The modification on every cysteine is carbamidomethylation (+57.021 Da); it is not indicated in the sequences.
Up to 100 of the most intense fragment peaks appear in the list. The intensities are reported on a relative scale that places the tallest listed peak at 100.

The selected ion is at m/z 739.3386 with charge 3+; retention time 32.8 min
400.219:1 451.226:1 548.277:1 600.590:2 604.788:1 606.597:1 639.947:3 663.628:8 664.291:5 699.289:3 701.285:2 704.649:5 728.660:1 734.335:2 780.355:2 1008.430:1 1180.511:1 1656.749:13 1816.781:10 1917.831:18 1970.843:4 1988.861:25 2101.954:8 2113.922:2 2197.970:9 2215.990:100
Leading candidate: NLATCPHELATTAHCYSNR - almost certain
Elemental formula: C91H142N30O31S2 | Error: +1.8 ppm | Bonds covered: 9 of 18 | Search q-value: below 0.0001 | Observed mass: 2214.994 Da | Order not fixed by the main ion series: H7-L9, A10-T11, T12-H14, C15-R19
Assigned peaks:
400.219 b(4)
451.226 HELA internal
548.277 PHELA internal
604.788 b(11) 2+
639.947 y(16) 3+
663.628 y(17) 3+
699.289 y(5)
780.355 y(13) 2+
1008.430 y(8)
1180.511 y(10)
1656.749 y(14)
1816.781 y(15)
1917.831 y(16)
1970.843 y(17)-H2O
1988.861 y(17)
2101.954 y(18)
2215.990 precursor

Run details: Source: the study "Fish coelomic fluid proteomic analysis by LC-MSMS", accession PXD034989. The proteins underwent trypsin digestion. Mass spectrometer used: timsTOF Pro.